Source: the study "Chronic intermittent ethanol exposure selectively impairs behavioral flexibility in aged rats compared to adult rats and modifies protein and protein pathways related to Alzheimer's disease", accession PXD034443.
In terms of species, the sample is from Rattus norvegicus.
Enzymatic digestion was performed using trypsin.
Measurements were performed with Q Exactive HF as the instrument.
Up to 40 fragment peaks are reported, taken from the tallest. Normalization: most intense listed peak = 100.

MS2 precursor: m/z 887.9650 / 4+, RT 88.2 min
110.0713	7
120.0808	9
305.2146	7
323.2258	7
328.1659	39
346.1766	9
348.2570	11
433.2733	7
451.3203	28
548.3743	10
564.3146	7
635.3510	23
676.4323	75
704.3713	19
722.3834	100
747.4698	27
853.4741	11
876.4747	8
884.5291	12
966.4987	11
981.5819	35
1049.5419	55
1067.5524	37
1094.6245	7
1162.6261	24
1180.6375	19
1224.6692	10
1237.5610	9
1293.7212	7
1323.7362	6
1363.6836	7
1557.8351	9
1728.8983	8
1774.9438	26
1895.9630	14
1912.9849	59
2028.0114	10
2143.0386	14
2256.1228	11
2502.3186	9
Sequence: [TMTpro]-QMASPFTLIIDDPSGNSFVENPHAPQK[TMTpro] (confidence 0.99)
Mods: a TMTpro tag on the N-terminus and a TMTpro tag on K27 | Calculated monoisotopic mass: 3547.8266 Da | Share of listed intensity explained: 87% | Bond coverage: 20 of 26 | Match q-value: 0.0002 | Protein: Zinc finger protein ZPR1 (Zpr1, A6J476) | Protein's organism: Rattus norvegicus | Precursor neutral mass: 3547.831 Da | Order not shown by the fragments: P5-F6, P13-S14, G15-N16, S17-F18, E20-N21, P25-Q26
Labelled peaks:
immonium H: 110.0713
immonium F: 120.0808
intact tag: 305.2146
int(PFT-H2O): 328.1659
int(PFT): 346.1766
b(1): 433.2733
y(1): 451.3203
b(2): 564.3146
b(3): 635.3510
y(3): 676.4323
b(4)-H2O: 704.3713
b(4): 722.3834
y(4): 747.4698
y(5): 884.5291
b(6): 966.4987
y(6): 981.5819
b(7)-H2O: 1049.5419
b(7): 1067.5524
b(8)-H2O: 1162.6261
b(8): 1180.6375
y(8): 1224.6692
b(9): 1293.7212
y(9): 1323.7362
y(11): 1557.8351
y(13): 1728.8983
y(15)-NH3: 1895.9630
y(15): 1912.9849
y(16): 2028.0114
y(17): 2143.0386
y(18): 2256.1228